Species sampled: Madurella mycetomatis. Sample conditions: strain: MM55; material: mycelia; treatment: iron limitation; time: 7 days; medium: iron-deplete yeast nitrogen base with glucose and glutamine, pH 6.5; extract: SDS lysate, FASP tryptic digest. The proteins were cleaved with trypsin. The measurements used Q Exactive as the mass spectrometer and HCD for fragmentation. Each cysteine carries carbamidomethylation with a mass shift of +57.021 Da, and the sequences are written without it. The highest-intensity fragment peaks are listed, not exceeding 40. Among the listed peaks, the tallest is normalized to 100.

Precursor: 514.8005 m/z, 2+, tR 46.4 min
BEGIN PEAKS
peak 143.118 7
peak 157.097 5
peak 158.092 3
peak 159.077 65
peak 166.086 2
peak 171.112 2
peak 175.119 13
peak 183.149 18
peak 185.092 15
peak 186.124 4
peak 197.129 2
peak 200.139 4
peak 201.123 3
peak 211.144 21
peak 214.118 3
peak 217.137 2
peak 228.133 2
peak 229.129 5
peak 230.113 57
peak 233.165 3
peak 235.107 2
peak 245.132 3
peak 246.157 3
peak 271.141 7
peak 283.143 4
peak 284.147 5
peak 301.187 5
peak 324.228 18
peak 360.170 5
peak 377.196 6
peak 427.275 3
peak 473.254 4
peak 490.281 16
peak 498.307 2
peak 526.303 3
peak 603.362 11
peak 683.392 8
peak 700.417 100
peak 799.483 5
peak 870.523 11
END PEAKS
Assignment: SAAVPLLMAR (0.99)
Mods: none
Elemental formula: C45H81N13O12S
Cleavages seen: 8 of 9
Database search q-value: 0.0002
Protein: Large ribosomal subunit protein uL4 C-terminal domain-containing protein (MMYC01_208991, A0A175VVY8)
Location: 130-139
Protein's organism: Madurella mycetomatis
Measured neutral mass: 1027.586 Da
Cleavage: one end was not made by the enzyme
Annotation:
  143.118 internal-AV-CO
  158.092 y1-NH3
  159.077 b2
  171.112 internal-AV
  175.119 y1
  183.149 internal-PL-CO
  197.129 internal-VP
  211.144 internal-PL
  217.137 internal-LM-CO
  229.129 y2-NH3
  230.113 b3
  245.132 internal-LM
  246.157 y2
  324.228 internal-PLL
  360.170 y3-NH3
  377.196 y3
  473.254 y4-NH3
  490.281 y4
  526.303 internal-PLLMA
  603.362 y5
  683.392 y6-NH3
  700.417 y6
  799.483 y7
  870.523 y8